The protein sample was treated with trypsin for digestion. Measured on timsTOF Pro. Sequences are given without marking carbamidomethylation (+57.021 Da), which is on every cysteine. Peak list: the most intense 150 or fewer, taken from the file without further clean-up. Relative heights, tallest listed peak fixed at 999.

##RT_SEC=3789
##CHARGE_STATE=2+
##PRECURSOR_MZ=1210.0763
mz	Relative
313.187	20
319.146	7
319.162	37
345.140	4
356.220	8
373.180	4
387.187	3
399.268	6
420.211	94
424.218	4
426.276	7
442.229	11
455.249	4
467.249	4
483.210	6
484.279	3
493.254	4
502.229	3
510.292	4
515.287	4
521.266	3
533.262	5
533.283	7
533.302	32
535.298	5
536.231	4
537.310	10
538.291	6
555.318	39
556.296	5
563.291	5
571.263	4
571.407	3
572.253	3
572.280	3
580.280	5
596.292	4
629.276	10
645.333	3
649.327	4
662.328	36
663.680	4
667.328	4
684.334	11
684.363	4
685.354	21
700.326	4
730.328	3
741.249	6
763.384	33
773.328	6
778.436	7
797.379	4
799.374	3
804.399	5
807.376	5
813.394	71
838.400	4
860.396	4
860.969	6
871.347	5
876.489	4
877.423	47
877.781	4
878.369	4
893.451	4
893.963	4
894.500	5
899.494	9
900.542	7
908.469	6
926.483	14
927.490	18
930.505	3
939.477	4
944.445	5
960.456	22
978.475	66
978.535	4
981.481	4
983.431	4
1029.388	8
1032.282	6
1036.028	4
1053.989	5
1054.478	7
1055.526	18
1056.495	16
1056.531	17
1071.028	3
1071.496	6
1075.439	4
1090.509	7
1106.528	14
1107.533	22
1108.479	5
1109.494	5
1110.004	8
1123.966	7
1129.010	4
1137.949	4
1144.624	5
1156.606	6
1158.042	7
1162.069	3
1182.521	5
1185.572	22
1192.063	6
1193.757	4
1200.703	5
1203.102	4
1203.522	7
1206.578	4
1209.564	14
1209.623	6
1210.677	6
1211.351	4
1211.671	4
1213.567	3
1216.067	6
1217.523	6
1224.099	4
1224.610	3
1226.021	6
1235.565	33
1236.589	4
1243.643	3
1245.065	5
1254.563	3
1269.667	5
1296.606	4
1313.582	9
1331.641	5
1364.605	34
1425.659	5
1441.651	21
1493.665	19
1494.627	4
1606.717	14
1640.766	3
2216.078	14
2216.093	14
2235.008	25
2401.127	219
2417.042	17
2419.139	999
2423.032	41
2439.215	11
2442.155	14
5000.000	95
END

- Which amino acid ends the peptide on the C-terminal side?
  K, lysine.

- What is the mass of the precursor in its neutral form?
  Taking the proton mass 1.00728 off the m/z and then multiplying by 2 gives 2418.138 Da.

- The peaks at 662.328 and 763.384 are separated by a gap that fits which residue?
  The observed gap, 101.056, agrees with the residue mass of threonine (T), 101.048.

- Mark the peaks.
  319.162 y3
420.211 y4
533.302 y5
662.328 y6
763.384 y7
877.423 y8
978.475 y9
1106.528 y10
1235.565 y11
1364.605 y12
1493.665 y13
1606.717 y14
1053.989 y18++
2235.008 y19
313.187 b3
426.276 b4
555.318 b5
684.363 b6
813.394 b7
926.483 b8
1055.526 b9
1441.651 b12
515.287 y5-H2O
860.396 y8-NH3
960.456 y9-H2O
1109.494 y19-NH3++
537.310 b5-H2O
538.291 b5-NH3
667.328 b6-NH3
908.469 b8-H2O
1296.606 b11-NH3
2419.139 precursor
345.140 internal NTE
387.187 internal LTGD
442.229 internal AQLE
1056.531 b9 13C
1110.004 y19-NH3++ 13C

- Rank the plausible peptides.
  - IAQLEEELEEEQTNTELTGDK 98%

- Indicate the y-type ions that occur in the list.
  y3, y4, y5, y6, y7, y8, y9, y10, y11, y12, y13, y14, y18 and y19.

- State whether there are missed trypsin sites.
  Zero missed sites.